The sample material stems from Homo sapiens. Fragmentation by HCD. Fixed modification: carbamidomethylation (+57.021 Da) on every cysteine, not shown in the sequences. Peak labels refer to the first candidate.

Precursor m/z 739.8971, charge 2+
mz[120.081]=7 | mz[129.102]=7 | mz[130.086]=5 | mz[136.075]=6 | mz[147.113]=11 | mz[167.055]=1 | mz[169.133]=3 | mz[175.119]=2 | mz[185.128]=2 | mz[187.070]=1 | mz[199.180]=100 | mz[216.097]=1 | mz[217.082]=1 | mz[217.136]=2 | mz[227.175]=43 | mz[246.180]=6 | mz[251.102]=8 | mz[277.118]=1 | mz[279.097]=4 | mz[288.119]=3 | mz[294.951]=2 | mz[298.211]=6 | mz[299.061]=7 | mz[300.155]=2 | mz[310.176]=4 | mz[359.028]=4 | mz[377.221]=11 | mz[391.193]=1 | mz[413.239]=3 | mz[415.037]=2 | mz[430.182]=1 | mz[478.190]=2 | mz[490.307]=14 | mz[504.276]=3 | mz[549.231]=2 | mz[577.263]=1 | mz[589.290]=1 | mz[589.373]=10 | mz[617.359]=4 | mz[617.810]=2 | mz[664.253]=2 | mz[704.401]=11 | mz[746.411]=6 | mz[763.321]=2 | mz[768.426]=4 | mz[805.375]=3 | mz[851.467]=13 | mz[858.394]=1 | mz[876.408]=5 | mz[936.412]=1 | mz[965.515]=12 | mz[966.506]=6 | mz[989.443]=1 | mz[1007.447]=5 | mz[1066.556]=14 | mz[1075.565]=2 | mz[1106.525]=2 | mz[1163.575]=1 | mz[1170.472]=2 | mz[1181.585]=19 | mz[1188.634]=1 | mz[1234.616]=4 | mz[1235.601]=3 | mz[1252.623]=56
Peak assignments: [(147.113, "y1"), (246.180, "y2"), (377.221, "y3"), (490.307, "y4"), (589.373, "y5"), (704.401, "y6"), (851.467, "y7"), (965.515, "y8"), (1066.556, "y9"), (1181.585, "y10"), (1252.623, "y11"), (227.175, "b2"), (298.211, "b3"), (413.239, "b4"), (129.102, "y1-18"), (130.086, "y1-17"), (1163.575, "y10-18"), (1234.616, "y11-18"), (1235.601, "y11-17"), (617.810, "y11-18^2"), (199.180, "a2"), (185.128, "internal IA"), (187.070, "internal AD"), (216.097, "internal TN"), (217.082, "internal DT"), (288.119, "internal ADT"), (300.155, "internal IAD"), (478.190, "internal DTNF"), (120.081, "immonium F")]
Best hit: LIADTNFDVLMVK (confidence 99%)
PTMs: none
Matched intensity: 79%
Protein's organism: Homo sapiens
Stretches of unproven order: none